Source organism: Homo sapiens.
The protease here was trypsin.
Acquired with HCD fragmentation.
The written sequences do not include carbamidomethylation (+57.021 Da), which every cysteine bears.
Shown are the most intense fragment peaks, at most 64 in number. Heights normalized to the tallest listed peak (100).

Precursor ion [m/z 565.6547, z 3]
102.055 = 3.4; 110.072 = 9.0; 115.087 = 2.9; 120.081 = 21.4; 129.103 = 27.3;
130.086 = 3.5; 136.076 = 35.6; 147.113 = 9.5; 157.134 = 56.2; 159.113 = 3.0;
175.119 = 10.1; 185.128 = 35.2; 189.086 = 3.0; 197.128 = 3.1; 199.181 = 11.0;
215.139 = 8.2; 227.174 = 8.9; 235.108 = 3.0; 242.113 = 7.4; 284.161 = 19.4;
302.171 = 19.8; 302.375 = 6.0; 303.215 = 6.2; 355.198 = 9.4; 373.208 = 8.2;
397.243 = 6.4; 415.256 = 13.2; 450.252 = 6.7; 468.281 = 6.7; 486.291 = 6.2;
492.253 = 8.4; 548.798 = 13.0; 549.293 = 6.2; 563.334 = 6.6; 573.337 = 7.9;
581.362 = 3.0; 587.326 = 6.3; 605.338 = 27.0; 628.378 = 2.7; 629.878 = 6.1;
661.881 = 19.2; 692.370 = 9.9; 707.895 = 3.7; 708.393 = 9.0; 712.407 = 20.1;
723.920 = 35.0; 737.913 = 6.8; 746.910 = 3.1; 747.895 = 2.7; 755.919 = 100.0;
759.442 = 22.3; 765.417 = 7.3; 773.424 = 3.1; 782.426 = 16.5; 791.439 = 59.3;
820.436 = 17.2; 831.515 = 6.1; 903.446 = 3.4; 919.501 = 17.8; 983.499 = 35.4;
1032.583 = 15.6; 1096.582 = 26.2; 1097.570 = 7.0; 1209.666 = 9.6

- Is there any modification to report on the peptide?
  Yes, it is modified: oxidation on M12.

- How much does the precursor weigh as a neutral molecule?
  1693.942 Da, where the mass equals 3 times (m/z − 1.00728).

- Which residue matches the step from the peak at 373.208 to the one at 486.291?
  The separation is 113.083, consistent with leucine or isoleucine (L/I) at residue mass 113.084.

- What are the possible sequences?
  IASTLLLYQELM[Oxidation]RK 0.99

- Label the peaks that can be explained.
  147.113 -> y1 | 303.215 -> y2 | 450.252 -> y3 | 563.334 -> y4 | 692.370 -> y5 | 820.436 -> y6 | 983.499 -> y7 | 492.253 -> y7^2 | 1096.582 -> y8 | 548.798 -> y8^2 | 1209.666 -> y9 | 605.338 -> y9^2 | 661.881 -> y10^2 | 712.407 -> y11^2 | 755.919 -> y12^2 | 791.439 -> y13^2 | 185.128 -> b2 | 373.208 -> b4 | 486.291 -> b5 | 129.103 -> y1-H2O | 130.086 -> y1-NH3 | 628.378 -> y5-CH4SO | 919.501 -> y7-CH4SO | 1032.583 -> y8-CH4SO | 573.337 -> y9-CH4SO^2 | 629.878 -> y10-CH4SO^2 | 723.920 -> y12-CH4SO^2 | 746.910 -> y12-H2O^2 | 759.442 -> y13-CH4SO^2 | 782.426 -> y13-H2O^2 | 355.198 -> b4-H2O | 468.281 -> b5-H2O | 581.362 -> b6-H2O | 157.134 -> a2 | 189.086 -> internal ST | 197.128 -> internal TL-H2O | 199.181 -> internal LL-CO | 215.139 -> internal TL | 227.174 -> internal LL | 284.161 -> internal STL-H2O | 302.171 -> internal STL | 415.256 -> internal STLL | 102.055 -> imm E | 136.076 -> imm Y

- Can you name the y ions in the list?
  y1, y2, y3, y4, y5, y6, y7, y8, y9, y10, y11, y12 and y13.